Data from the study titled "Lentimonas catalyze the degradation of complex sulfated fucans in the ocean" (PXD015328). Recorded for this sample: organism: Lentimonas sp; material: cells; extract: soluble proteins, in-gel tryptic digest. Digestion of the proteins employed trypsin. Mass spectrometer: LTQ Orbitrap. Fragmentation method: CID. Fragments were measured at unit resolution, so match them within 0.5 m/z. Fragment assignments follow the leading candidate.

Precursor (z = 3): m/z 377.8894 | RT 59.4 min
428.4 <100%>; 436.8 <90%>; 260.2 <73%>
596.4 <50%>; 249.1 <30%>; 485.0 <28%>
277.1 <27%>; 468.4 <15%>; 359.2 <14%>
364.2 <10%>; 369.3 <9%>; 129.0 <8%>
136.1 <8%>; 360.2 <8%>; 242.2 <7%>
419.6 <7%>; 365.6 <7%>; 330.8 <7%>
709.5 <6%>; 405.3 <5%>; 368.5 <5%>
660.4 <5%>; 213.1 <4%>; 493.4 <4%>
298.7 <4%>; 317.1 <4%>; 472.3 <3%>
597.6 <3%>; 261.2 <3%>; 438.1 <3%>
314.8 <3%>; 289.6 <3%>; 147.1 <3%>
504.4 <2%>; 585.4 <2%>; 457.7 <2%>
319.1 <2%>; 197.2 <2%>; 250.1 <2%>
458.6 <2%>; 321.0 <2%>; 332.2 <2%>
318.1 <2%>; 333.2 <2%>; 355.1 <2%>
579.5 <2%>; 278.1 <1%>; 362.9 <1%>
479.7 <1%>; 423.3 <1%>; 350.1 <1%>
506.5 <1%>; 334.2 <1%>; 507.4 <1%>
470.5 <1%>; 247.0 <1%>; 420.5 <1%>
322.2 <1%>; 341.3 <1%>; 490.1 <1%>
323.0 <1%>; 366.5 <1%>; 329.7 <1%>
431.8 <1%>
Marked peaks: 129.0 = y1-H2O; 147.1 = y1; 242.2 = y2-H2O; 249.1 = a2; 260.2 = y2; 277.1 = b2; 314.8 = y5²⁺; 330.8 = b5²⁺; 364.2 = y6²⁺; 405.3 = b3; 428.4 = y7²⁺; 436.8 = b7²⁺; 472.3 = y4; 485.0 = y8²⁺; 493.4 = b8²⁺; 504.4 = b4; 660.4 = b5
Suggested sequence: YLQVRPDLK (high, 99%)
Mods: none
Chemical formula: C52H86N14O14
Precursor mass error: +1.4 ppm
Backbone bonds with an ion: 7 of 8
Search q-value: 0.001
Measured neutral mass: 1130.646 Da
Stretches of unproven order: P6-D7